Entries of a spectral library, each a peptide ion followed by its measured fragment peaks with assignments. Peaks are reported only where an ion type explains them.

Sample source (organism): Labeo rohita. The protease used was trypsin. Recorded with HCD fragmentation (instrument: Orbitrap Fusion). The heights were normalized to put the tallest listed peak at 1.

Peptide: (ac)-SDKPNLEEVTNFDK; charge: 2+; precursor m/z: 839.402
120.079 0.094 (immonium F)
129.101 1.000 (y1-H2O)
130.085 0.087 (y1-NH3)
147.111 0.164 (y1)
184.106 0.033 (int(PN-CO))
212.101 0.061 (int(PN))
244.127 0.339 (y2-H2O)
262.138 0.139 (y2)
325.186 0.032 (int(PNL))
355.158 0.125 (b3-H2O)
373.170 0.084 (b3)
409.206 0.138 (y3)
452.211 0.038 (b4-H2O)
454.227 0.070 (int(PNLE))
470.221 0.033 (b4)
523.247 0.103 (y4)
566.242 0.031 (b5-H2O)
583.266 0.082 (int(PNLEE))
624.295 0.203 (y5)
653.319 0.076 (y11^2+)
669.348 0.042 (a6)
682.340 0.052 (int(PNLEEV))
697.345 0.073 (b6)
708.845 0.041 (y12-NH3^2+)
717.359 0.104 (y12^2+)
723.361 0.083 (y6)
830.395 0.094 (precursor-H2O^2+)
830.890 0.123 (precursor-NH3^2+)
835.388 0.038 (y7-NH3)
852.407 0.118 (y7)
955.425 0.083 (b8)
981.443 0.218 (y8)
1036.469 0.040 (b9-H2O)
1054.495 0.070 (b9)
1094.525 0.085 (y9)
1137.527 0.037 (b10-H2O)
1208.560 0.084 (y10)
1252.566 0.045 (b11-NH3)
1269.575 0.043 (b11)
1287.594 0.056 (y11-H2O)
1288.589 0.088 (y11-NH3)
1305.619 1.000 (y11)
1514.673 0.034 (b13-NH3)
1531.686 0.042 (b13)
Posterior probability: 99%

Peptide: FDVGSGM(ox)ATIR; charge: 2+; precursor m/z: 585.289
104.052 0.135 (immonium M)
120.080 1.000 (immonium F)
175.118 0.312 (y1)
235.105 0.283 (a2)
263.101 0.569 (b2)
664.337 0.224 (y6)
744.393 0.408 (y8-CH4SO)
751.372 0.227 (y7)
808.393 0.672 (y8)
907.451 0.173 (y9)
1022.482 0.145 (y10)
Posterior probability: 90%

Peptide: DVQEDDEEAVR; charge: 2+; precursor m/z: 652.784
101.070 0.212 (immonium Q)
102.054 0.070 (immonium E)
158.091 0.055 (y1-NH3)
175.118 0.309 (y1)
187.106 1.000 (a2)
215.101 0.333 (b2)
230.114 0.068 (int(QE-CO))
258.107 0.126 (int(QE))
274.187 0.083 (y2)
343.159 0.142 (b3)
345.222 0.160 (y3)
474.263 0.169 (y4)
536.728 0.437 (y9-H2O^2+)
603.305 0.267 (y5)
718.332 0.271 (y6)
833.357 0.546 (y7)
944.391 0.078 (y8-H2O)
945.374 0.061 (y8-NH3)
962.399 0.727 (y8)
1072.448 0.102 (y9-H2O)
1073.431 0.294 (y9-NH3)
1090.454 0.354 (y9)
Posterior probability: 99%

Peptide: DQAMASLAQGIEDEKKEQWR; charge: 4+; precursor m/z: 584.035
101.070 0.150 (immonium Q)
173.127 0.128 (int(SL-CO))
175.089 0.273 (int(AM-CO))
175.118 0.226 (y1)
200.102 0.095 (int(QA))
201.122 0.120 (int(SL))
203.083 0.207 (int(AM))
226.080 0.098 (b2-H2O)
227.065 0.157 (b2-NH3)
244.091 0.671 (b2)
315.128 0.287 (b3)
361.196 0.091 (y2)
559.778 0.111 (y8^2+)
604.234 0.094 (b6)
615.294 0.116 (y9-H2O^2+)
618.297 0.192 (y4)
624.301 0.298 (y9^2+)
680.837 0.127 (y10^2+)
709.353 1.000 (y11^2+)
746.385 0.172 (y5)
764.375 0.233 (y12-H2O^2+)
764.868 0.674 (y12-NH3^2+)
773.378 0.251 (y12^2+)
773.881 0.260 (y12^2+ M+1)
808.897 0.539 (y13^2+)
809.398 0.584 (y13^2+ M+1)
865.435 0.194 (y14^2+)
874.474 0.114 (y6)
908.953 0.234 (y15^2+)
944.475 0.367 (y16^2+)
1003.515 0.117 (y7)
1118.548 0.107 (y8)
1247.586 0.142 (y9)
Posterior probability: 99%

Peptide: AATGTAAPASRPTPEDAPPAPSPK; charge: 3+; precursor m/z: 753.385
115.086 0.101 (a2)
129.101 0.170 (y1-H2O)
143.080 0.152 (b2)
147.111 0.100 (y1)
226.116 0.106 (b3-H2O)
244.129 0.086 (b3)
244.164 0.195 (y2)
384.185 0.209 (b5-H2O)
402.196 0.110 (b5)
428.248 0.161 (y4)
455.220 0.202 (b6-H2O)
526.257 0.159 (b7-H2O)
596.330 0.087 (y6)
652.332 0.157 (y13^2+)
764.419 0.233 (y8)
857.933 1.000 (y17^2+)
893.452 0.461 (y18^2+)
928.965 0.263 (y19^2+)
929.474 0.381 (y19^2+ M+1)
979.493 0.167 (y20^2+)
1008.008 0.226 (y21^2+)
1058.531 0.125 (y22^2+)
Posterior probability: 99%

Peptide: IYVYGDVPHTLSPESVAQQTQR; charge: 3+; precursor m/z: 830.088
136.074 0.446 (immonium Y)
175.118 0.074 (y1)
227.101 0.081 (int(PE))
235.116 0.111 (int(PH))
249.158 0.971 (a2)
277.153 1.000 (b2)
376.220 0.276 (b3)
435.185 0.053 (int(VYGD))
536.284 0.067 (int(PHTLS))
660.341 0.116 (y5)
731.376 0.215 (y6)
791.399 0.104 (y14^2+)
813.424 0.072 (y7-NH3)
839.928 0.530 (y15^2+)
889.458 0.070 (y16^2+)
889.967 0.128 (y16^2+ M+1)
917.478 0.126 (y8)
975.485 0.319 (y18^2+)
1057.015 0.458 (y19^2+)
1057.519 0.659 (y19^2+ M+1)
1097.548 0.080 (y20-H2O^2+)
1106.547 0.425 (y20^2+)
1143.571 0.387 (y10)
1188.089 0.101 (y21^2+)
1230.607 0.302 (y11)
1343.681 0.128 (y12)
1444.747 0.122 (y13)
1581.786 0.063 (y14)
1678.841 0.090 (y15)
Posterior probability: 99%